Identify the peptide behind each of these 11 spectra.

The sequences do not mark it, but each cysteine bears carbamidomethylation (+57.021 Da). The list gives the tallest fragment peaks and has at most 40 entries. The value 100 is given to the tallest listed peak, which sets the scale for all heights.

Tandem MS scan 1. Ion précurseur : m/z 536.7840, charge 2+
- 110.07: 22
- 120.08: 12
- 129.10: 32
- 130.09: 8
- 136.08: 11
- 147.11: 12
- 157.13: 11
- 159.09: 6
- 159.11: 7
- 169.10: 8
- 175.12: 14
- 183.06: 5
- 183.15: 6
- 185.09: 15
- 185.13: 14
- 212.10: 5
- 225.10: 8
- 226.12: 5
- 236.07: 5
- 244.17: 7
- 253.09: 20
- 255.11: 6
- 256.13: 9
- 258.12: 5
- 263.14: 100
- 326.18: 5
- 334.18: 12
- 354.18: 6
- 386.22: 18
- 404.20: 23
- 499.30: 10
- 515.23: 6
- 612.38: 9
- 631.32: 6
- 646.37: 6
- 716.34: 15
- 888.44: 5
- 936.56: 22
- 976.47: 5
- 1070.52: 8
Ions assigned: 147.11 y1, 404.20 y3, 631.32 y5, 888.44 y7, 185.13 b2, 129.10 y1-18, 130.09 y1-17, 515.23 y4-17, 157.13 a2, 159.09 W immonium
Matches:
1) LAAWVQPCK	98%
Theoretical neutral mass: 1071.5535 Da
Mass error: -0.1 ppm
Bond coverage: 4 of 8
Precursor neutral mass: 1071.553 Da
Residues whose order the peaks leave open: L1-A2, A3-W4, V5-Q6, P7-C8

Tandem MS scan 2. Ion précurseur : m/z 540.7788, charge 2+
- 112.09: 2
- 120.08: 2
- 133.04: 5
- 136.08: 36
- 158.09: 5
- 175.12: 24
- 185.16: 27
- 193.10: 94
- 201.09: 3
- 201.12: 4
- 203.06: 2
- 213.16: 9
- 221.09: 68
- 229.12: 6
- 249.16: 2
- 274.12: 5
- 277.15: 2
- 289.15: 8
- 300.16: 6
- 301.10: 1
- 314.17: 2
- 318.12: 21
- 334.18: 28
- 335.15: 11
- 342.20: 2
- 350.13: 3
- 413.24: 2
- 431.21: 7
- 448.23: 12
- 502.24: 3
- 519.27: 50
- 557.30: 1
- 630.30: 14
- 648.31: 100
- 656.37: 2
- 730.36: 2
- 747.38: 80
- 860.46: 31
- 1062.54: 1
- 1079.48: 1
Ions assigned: 175.12 y1, 335.15 y2, 448.23 y3, 519.27 y4, 648.31 y5, 747.38 y6, 860.46 y7, 221.09 b2, 334.18 b3, 158.09 y1-17, 318.12 y2-17, 431.21 y3-17, 502.24 y4-17, 630.30 y5-18, 730.36 y6-17, 193.10 a2, 185.16 internal LV-28, 201.09 internal EA, 201.12 internal VE-28, 213.16 internal LV, 229.12 internal VE, 249.16 internal YL-28, 277.15 internal YL, 300.16 internal VEA, 342.20 internal LVE, 413.24 internal LVEA, 112.09 R-17 immonium, 133.04 C(cam) immonium, 136.08 Y immonium
Matches:
1) GYLVEALCR	99%
Theoretical neutral mass: 1079.5434 Da
Mass error: -0.3 ppm
Bond coverage: 7 of 8
Precursor neutral mass: 1079.543 Da
Residues whose order the peaks leave open: G1-Y2

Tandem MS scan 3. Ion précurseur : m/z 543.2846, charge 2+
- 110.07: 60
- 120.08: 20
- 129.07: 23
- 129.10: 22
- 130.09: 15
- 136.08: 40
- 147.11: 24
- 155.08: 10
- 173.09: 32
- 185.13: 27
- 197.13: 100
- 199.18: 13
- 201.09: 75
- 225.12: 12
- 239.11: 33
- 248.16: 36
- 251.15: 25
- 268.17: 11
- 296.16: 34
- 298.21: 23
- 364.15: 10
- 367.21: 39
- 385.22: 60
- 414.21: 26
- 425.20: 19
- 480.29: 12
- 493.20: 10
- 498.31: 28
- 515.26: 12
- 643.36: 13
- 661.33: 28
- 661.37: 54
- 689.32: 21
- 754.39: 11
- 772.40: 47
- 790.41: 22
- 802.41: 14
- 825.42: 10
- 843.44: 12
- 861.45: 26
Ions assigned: 147.11 y1, 248.16 y2, 385.22 y3, 498.31 y4, 661.37 y5, 790.41 y6, 861.45 y7, 225.12 b2, 296.16 b3, 425.20 b4, 129.10 y1-18, 130.09 y1-17, 367.21 y3-18, 480.29 y4-18, 643.36 y5-18, 772.40 y6-18, 843.44 y7-18, 197.13 a2, 268.17 a3, 173.09 internal AE-28, 185.13 internal IA, 201.09 internal AE, 239.11 internal HT, 251.15 internal LH, 364.15 internal AEY, 414.21 internal YLH, 515.26 internal YLHT, 110.07 H immonium, 136.08 Y immonium
Matches:
1) [Gln->pyro-Glu]-QIAEYLHTK	99%
Theoretical neutral mass: 1084.5553 Da
Mass error: -0.6 ppm
Bond coverage: 7 of 8
Precursor neutral mass: 1084.555 Da
Residues whose order the peaks leave open: Q1-I2

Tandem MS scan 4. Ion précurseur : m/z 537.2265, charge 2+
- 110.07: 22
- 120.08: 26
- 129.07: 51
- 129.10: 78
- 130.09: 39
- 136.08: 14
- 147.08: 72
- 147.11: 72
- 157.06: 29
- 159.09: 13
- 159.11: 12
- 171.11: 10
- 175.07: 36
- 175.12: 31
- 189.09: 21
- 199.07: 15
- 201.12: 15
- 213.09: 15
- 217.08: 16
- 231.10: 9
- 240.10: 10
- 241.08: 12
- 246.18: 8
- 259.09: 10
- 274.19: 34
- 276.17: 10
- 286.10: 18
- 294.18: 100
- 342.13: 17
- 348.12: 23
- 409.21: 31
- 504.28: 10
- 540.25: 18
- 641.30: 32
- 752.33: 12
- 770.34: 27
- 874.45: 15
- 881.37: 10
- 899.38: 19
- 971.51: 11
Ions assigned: 147.11 y1, 294.18 y2, 409.21 y3, 540.25 y4, 641.30 y5, 770.34 y6, 899.38 y7, 175.07 b2, 129.10 y1-18, 130.09 y1-17, 276.17 y2-18, 752.33 y6-18, 881.37 y7-18, 157.06 b2-18, 286.10 b3-18, 147.08 a2, 189.09 internal SE-28, 199.07 internal SE-18, 213.09 internal ET-18, 217.08 internal SE, 231.10 internal ET, 241.08 internal EE-18, 259.09 internal EE, 348.12 internal TMD, 120.08 F immonium
Matches:
1) SSEETMDFK	99%
Theoretical neutral mass: 1072.4383 Da
Mass error: +0.1 ppm
Bond coverage: 7 of 8
Precursor neutral mass: 1072.438 Da
Residues whose order the peaks leave open: none

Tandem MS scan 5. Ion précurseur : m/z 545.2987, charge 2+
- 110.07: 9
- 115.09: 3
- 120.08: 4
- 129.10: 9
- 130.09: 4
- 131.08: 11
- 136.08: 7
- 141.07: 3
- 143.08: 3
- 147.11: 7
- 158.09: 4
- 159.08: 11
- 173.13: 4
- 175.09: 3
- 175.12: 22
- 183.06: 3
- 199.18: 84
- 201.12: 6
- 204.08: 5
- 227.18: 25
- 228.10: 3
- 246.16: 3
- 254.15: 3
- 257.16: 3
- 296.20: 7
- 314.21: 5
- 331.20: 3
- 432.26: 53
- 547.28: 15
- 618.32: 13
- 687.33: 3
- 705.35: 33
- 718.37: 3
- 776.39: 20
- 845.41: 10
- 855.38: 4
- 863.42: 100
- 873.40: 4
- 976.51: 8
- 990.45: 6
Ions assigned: 175.12 y1, 432.26 y4, 547.28 y5, 618.32 y6, 705.35 y7, 776.39 y8, 863.42 y9, 976.51 y10, 227.18 b2, 314.21 b3, 158.09 y1-17, 257.16 y2-17, 845.41 y9-18, 296.20 b3-18, 199.18 a2, 131.08 internal SA-28, 141.07 internal SA-18, 159.08 internal SA, 173.13 internal LS-28, 201.12 internal LS
Matches:
1) LLSASADGTVR	99%
Theoretical neutral mass: 1088.5826 Da
Mass error: +0.2 ppm
Bond coverage: 8 of 10
Precursor neutral mass: 1088.583 Da
Residues whose order the peaks leave open: G8-V10

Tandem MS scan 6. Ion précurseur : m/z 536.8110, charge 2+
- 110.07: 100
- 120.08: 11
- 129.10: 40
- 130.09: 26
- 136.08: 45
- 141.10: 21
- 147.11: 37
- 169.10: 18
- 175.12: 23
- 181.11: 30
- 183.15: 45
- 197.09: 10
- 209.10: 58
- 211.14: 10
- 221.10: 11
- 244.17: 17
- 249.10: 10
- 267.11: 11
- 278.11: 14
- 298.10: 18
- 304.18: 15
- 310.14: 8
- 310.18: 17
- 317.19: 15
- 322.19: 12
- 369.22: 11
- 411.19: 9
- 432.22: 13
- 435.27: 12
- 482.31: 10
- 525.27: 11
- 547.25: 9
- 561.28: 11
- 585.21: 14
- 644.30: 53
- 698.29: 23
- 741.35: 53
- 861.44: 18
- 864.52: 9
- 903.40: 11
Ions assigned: 147.11 y1, 310.18 y2, 525.27 y4, 864.52 y7, 209.10 b2, 322.19 b3, 435.27 b4, 129.10 y1-18, 130.09 y1-17, 304.18 b3-18, 181.11 a2, 110.07 H immonium, 136.08 Y immonium
Matches:
1) HAILLSQYK	99%
Theoretical neutral mass: 1071.6077 Da
Mass error: -0.2 ppm
Bond coverage: 6 of 8
Precursor neutral mass: 1071.607 Da
Residues whose order the peaks leave open: H1-A2, S6-Q7

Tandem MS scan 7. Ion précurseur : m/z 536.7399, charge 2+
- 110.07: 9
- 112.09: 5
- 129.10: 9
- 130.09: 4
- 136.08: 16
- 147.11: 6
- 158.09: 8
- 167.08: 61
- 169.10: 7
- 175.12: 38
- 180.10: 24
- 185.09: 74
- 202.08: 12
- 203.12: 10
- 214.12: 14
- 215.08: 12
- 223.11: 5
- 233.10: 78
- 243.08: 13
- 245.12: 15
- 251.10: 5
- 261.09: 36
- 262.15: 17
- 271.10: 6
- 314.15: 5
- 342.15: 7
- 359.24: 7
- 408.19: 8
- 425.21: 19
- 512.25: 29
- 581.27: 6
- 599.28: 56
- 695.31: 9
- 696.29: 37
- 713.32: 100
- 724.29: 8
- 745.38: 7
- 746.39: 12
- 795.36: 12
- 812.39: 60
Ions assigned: 175.12 y1, 262.15 y2, 425.21 y3, 512.25 y4, 599.28 y5, 713.32 y6, 812.39 y7, 261.09 b2, 158.09 y1-17, 245.12 y2-17, 408.19 y3-17, 581.27 y5-18, 695.31 y6-18, 696.29 y6-17, 795.36 y7-17, 243.08 b2-18, 342.15 b3-18, 233.10 a2, 202.08 internal NS, 214.12 internal VN, 223.11 internal SY-28, 251.10 internal SY, 112.09 R-17 immonium, 136.08 Y immonium
Matches:
1) EMVNSSYSR	99%
Theoretical neutral mass: 1071.4655 Da
Mass error: -0.2 ppm
Bond coverage: 7 of 8
Precursor neutral mass: 1071.465 Da
Residues whose order the peaks leave open: E1-M2

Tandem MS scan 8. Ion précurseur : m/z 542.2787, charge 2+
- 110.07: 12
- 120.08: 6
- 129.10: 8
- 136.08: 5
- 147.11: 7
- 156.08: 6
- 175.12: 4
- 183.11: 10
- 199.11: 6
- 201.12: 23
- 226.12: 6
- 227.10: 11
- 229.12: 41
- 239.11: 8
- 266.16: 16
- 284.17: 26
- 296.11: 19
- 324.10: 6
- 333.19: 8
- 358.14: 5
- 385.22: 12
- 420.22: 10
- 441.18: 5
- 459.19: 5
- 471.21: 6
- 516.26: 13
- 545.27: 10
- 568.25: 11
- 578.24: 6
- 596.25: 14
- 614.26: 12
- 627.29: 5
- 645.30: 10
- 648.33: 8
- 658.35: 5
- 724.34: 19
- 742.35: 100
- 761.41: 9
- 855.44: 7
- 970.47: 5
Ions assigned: 147.11 y1, 284.17 y2, 385.22 y3, 516.26 y4, 645.30 y5, 742.35 y6, 855.44 y7, 970.47 y8, 229.12 b2, 129.10 y1-18, 266.16 y2-18, 627.29 y5-18, 724.34 y6-18, 201.12 a2, 199.11 internal PE-28, 227.10 internal PE, 239.11 internal TH, 358.14 internal PEM, 459.19 internal PEMT, 596.25 internal PEMTH, 110.07 H immonium
Matches:
1) LDIPEMTHK	99%
Theoretical neutral mass: 1082.5430 Da
Mass error: -0.2 ppm
Bond coverage: 8 of 8
Precursor neutral mass: 1082.543 Da
Residues whose order the peaks leave open: none

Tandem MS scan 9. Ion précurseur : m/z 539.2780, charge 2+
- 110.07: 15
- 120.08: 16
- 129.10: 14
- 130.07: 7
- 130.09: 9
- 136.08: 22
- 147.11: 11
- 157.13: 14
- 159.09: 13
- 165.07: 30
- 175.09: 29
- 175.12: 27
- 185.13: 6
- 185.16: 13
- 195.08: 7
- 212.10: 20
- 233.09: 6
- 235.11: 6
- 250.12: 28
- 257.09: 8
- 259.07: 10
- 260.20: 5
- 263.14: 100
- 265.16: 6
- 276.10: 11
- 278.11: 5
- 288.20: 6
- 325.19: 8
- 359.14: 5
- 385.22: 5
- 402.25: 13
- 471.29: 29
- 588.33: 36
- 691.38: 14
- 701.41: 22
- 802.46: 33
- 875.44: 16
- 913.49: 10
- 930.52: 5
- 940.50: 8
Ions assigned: 175.12 y1, 288.20 y2, 402.25 y3, 588.33 y4, 701.41 y5, 802.46 y6, 930.52 y7, 276.10 b2, 385.22 y3-17, 913.49 y7-17, 212.10 b2-64, 259.07 b2-17, 359.14 b3-18, 159.09 W immonium
Matches:
1) M[Oxidation]QTIWNLR	99%
Theoretical neutral mass: 1076.5437 Da
Mass error: -2.1 ppm
Bond coverage: 7 of 7
Precursor neutral mass: 1076.541 Da
Residues whose order the peaks leave open: none

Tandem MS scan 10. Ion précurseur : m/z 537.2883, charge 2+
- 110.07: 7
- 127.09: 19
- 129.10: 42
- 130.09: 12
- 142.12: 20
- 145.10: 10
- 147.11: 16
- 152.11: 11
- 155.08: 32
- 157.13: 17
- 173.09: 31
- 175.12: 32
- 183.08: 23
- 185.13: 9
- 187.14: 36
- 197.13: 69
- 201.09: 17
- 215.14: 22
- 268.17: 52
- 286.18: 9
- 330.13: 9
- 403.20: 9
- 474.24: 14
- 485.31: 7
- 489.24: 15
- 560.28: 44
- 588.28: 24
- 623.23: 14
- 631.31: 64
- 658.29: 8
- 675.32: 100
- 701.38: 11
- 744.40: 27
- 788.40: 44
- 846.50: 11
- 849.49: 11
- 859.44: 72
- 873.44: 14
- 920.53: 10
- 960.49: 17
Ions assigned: 175.12 y1, 403.20 y3, 474.24 y4, 588.28 y5, 675.32 y6, 788.40 y7, 859.44 y8, 960.49 y9, 215.14 b2, 286.18 b3, 658.29 y6-17, 197.13 b2-18, 268.17 b3-18, 187.14 a2, 145.10 internal TA-28, 155.08 internal TA-18, 157.13 internal AL-28, 173.09 internal TA, 185.13 internal AL
Matches:
1) LTALSNANNR	99%
Theoretical neutral mass: 1072.5625 Da
Mass error: -0.4 ppm
Bond coverage: 8 of 9
Precursor neutral mass: 1072.562 Da
Residues whose order the peaks leave open: none

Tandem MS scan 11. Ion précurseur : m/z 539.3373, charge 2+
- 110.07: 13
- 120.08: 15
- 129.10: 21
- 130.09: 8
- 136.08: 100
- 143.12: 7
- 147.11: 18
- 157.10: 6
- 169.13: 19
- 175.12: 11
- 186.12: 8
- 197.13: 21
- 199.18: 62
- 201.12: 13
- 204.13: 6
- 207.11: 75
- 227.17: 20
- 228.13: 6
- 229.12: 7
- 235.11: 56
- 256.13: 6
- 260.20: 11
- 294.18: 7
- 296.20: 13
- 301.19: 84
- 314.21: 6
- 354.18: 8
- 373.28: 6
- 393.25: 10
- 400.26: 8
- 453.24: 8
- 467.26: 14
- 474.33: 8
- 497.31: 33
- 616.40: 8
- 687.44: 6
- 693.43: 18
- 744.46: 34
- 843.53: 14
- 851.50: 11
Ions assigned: 147.11 y1, 204.13 y2, 301.19 y3, 497.31 y5, 693.43 y7, 851.50 y9, 227.17 b2, 314.21 b3, 129.10 y1-18, 130.09 y1-17, 186.12 y2-18, 296.20 b3-18, 199.18 a2, 256.13 internal SAP, 294.18 internal PVP, 393.25 internal PVPV
Matches:
1) LLSAPVPVPGK	99%
Theoretical neutral mass: 1076.6594 Da
Mass error: +0.6 ppm
Bond coverage: 7 of 10
Precursor neutral mass: 1076.660 Da
Residues whose order the peaks leave open: P5-V6, P7-V8

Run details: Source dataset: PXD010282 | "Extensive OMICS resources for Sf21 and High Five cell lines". The study covers Spodoptera frugiperda and Trichoplusia ni. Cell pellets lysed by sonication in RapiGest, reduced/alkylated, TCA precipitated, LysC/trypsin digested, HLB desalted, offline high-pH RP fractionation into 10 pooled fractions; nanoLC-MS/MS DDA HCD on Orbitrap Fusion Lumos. Digestion protease: trypsin. Peaks come from MaxQuant's processed lists, in which most multiply charged fragments are given as 1+.